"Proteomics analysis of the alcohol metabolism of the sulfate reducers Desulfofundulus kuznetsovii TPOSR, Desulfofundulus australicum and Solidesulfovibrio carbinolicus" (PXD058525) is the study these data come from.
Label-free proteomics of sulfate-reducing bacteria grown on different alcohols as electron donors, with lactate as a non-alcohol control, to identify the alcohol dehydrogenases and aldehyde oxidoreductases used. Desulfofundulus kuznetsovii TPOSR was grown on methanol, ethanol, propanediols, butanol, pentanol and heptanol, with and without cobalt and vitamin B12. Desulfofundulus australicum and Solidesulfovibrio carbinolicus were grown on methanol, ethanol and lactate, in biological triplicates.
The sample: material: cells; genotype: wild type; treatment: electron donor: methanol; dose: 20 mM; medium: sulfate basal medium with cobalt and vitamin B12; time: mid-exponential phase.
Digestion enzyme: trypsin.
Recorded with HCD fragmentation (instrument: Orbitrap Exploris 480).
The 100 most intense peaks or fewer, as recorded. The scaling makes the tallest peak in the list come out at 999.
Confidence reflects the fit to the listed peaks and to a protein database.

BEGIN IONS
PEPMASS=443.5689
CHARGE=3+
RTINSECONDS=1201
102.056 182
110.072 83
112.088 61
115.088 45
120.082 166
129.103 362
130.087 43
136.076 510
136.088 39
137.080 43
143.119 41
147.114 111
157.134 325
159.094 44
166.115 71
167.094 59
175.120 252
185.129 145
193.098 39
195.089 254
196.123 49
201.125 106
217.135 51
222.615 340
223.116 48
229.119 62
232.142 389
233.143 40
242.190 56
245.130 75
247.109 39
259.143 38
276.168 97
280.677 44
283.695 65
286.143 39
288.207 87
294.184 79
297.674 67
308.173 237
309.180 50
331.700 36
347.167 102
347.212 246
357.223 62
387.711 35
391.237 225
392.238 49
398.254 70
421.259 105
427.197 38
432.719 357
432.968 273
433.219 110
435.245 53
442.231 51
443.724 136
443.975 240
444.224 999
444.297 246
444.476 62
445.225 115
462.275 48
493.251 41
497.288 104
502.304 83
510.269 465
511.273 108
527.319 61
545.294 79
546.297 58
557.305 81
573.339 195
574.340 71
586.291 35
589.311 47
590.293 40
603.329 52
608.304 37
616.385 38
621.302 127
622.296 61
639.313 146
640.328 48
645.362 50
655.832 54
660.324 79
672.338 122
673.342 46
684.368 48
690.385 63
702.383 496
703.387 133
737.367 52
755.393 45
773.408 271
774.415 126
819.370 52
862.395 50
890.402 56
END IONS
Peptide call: LKDLGYEYATR [secure]
Molecular formula: C60H93N15O19; Monoisotopic mass: 1327.6772 Da; Precursor mass error: +5.8 ppm; Intensity explained: 18%; Backbone bonds with an ion: 7 of 10; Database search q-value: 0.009; From protein: DNA-directed RNA polymerase subunit beta' (rpoC, A0A4P6HIE3)
Matched peaks: Imm-Y at 136.076, y4 at 510.269, y1 at 175.120, Imm-E at 102.056, y5 at 639.313, y5-H2O at 621.302, y4+i at 511.273, y2 at 276.168, b6 at 690.385, b5 at 527.319, Imm-R-NH3 at 112.088, b2 at 242.190, Imm-Y+i at 137.080, y2-NH3 at 259.143, y10²⁺ at 608.304